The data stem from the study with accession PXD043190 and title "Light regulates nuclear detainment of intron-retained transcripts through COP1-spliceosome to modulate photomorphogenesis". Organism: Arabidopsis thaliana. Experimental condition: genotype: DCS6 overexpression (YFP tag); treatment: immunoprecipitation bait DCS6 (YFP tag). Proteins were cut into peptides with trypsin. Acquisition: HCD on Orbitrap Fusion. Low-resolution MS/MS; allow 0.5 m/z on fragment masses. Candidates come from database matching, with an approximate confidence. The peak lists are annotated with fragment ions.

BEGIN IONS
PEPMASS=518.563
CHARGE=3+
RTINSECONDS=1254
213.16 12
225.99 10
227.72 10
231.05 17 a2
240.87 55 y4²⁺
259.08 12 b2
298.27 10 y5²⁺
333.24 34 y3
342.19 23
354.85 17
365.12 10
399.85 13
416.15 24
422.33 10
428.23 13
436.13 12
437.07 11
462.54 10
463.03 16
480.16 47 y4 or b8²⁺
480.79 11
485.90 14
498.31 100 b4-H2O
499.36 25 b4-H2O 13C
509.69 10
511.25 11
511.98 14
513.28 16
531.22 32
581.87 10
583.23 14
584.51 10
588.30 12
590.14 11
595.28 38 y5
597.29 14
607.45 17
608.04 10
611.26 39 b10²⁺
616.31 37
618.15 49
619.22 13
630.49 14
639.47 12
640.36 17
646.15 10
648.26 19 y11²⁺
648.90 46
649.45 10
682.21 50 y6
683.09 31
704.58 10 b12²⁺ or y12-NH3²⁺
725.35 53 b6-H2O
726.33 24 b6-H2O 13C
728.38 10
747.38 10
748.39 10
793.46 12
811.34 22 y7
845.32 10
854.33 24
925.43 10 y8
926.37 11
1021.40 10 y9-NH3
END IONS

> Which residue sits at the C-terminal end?
K, that is, lysine.

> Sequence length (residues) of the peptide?
13 residues long.

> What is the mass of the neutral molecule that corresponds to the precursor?
(m/z − 1.00728) × 3 = 1552.667 Da.

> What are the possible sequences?
EETRLNESDM[+15.9949]GEK
Assignment confidence: 99%

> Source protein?
Elongation factor P (EF-P) family protein (At3g08740, A0A654F590), residues 140 to 152 (not unique: other genes encoding it, 3).

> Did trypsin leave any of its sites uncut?
Yes, 1: after R4.

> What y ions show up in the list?
y3, y4, y5, y6, y7, y8 and y11.

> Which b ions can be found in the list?
b2 and b10.